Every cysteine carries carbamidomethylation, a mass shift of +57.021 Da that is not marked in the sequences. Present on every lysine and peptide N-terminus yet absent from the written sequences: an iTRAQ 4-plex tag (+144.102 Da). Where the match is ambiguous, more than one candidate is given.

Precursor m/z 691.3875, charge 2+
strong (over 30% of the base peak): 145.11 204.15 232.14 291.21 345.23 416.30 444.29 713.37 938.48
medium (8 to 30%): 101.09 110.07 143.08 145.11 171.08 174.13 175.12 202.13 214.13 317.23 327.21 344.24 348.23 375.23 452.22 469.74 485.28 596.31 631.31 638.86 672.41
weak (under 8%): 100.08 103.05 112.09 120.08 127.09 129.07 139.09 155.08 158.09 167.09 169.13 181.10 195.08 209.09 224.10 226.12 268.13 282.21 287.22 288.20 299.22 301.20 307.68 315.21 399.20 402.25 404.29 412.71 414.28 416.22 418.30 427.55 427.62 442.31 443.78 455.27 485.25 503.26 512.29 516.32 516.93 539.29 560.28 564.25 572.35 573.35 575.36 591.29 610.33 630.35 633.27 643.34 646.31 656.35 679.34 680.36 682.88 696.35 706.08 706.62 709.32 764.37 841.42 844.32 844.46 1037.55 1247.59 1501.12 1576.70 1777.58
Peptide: SIVPQGGSHSLR 99%
Modifications: only the fixed ones; Precursor error: +0.7 ppm; Share of listed intensity explained: 56%; Protein match: Basement membrane-specific heparan sulfate proteoglycan core protein (HSPG2, P98160); Residues: 1686-1697; Species: Homo sapiens; Observed mass: 1380.760 Da
Marked peaks: 175.12 -> y1, 288.20 -> y2, 375.23 -> y3, 512.29 -> y4, 656.35 -> y6, 713.37 -> y7, 841.42 -> y8, 938.48 -> y9, 469.74 -> y9 2+, 1037.55 -> y10, 232.14 -> b1, 345.23 -> b2, 444.29 -> b3, 158.09 -> y1-NH3, 696.35 -> y7-NH3, 412.71 -> y8-NH3 2+, 327.21 -> b2-H2O, 204.15 -> a1, 317.23 -> a2, 416.30 -> a3, 682.88 -> p-NH3 2+, 226.12 -> internal-PQ, 564.25 -> internal-PQGGSH, 110.07 -> Imm-H, 112.09 -> Imm-R-NH3

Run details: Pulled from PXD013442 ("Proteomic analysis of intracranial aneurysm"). The biological source of the sample is Homo sapiens. Pooled tissue disrupted in liquid nitrogen, lysed in 0.5% SDS/100 mM TEAB, BCA assay; serum pooled and depleted with MARS-14 column; iTRAQ labelling; LC-MS/MS on LTQ Orbitrap. Proteins were digested with trypsin. The measurements used LTQ Orbitrap as the mass spectrometer and HCD for fragmentation.